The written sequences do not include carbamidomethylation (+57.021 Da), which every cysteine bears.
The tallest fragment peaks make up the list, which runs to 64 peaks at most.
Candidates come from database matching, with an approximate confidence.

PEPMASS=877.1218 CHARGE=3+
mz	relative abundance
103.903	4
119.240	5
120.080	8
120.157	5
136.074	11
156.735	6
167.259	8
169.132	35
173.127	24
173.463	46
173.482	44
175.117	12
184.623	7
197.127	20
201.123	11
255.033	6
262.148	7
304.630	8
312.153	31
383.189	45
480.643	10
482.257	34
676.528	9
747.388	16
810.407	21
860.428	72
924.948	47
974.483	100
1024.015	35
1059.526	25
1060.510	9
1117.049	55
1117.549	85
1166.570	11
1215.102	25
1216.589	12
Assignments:
int PV-CO 169.132
a2 173.127
y1 175.117
int PV 197.127
b2 201.123
y2 262.148
int PVD 312.153
int PVDA 383.189
int PVDAV 482.257
y13++ 747.388
y22+++ 810.407
y15++ 860.428
y16++ 924.948
y17++ 974.483
y18++ 1024.015
y19++ 1059.526
y20++ 1117.049
y20++ iso1 1117.549
y21++ 1166.570
y22++ 1215.102
Hits: {"SIPVDAVVEPEGEIVRPPPQEESR": "probable"}
Modifications: none
Calculated mass: 2628.3395 Da
Share of listed intensity explained: 78%
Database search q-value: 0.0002
Neutral mass: 2628.344 Da

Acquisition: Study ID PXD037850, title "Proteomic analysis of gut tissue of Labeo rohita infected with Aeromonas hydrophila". Species sampled: Labeo rohita. Sample conditions: material: intestine tissue; treatment: vehicle (PBS injection); time: 48 hours post infection. Proteolysis: trypsin. Precursors were fragmented using HCD; instrument: Orbitrap Fusion.